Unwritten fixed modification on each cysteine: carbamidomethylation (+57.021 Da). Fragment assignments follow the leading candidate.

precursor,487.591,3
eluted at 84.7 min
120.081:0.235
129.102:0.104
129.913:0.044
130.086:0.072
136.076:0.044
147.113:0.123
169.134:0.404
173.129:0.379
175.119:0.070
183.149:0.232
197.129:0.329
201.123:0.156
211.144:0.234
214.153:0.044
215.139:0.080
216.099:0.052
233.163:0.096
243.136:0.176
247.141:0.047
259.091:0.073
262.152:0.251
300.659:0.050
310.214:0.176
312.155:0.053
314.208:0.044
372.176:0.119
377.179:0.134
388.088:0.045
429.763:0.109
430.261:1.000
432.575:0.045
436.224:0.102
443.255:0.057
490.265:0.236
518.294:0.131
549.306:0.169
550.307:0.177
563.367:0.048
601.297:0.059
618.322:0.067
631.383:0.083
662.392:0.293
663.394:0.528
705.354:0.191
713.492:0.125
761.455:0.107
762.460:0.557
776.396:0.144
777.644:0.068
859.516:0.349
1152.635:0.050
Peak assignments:
175.119	y1
262.152	y2
377.179	y3
490.265	y4
618.322	y5
705.354	y6
776.396	y7
201.123	b2
314.208	b3
443.255	b4
601.297	y5-NH3
300.659	y5-H2O 2+
173.129	a2
372.176	int. LEE
First choice: SLLEELASQLDSR
Probability correct: 0.99
Runners-up: -
Modified residues: none
Monoisotopic mass: 1459.7518 Da
Bonds covered: 10 of 12
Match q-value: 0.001
Protein: Golgin subfamily A member 4 (Golga4, Q91VW5)
Location: 1223-1235
Measured neutral mass: 1459.751 Da

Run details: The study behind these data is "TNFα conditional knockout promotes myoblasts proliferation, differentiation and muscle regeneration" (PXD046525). The sample derives from Mus musculus. Sample details: material: primary myoblasts; genotype: floxed control (Tnf flox); time: 2 days differentiation; extract: cytoplasmic protein fraction. Digested with trypsin. Instrument: Orbitrap Exploris 480 (fragmentation by HCD).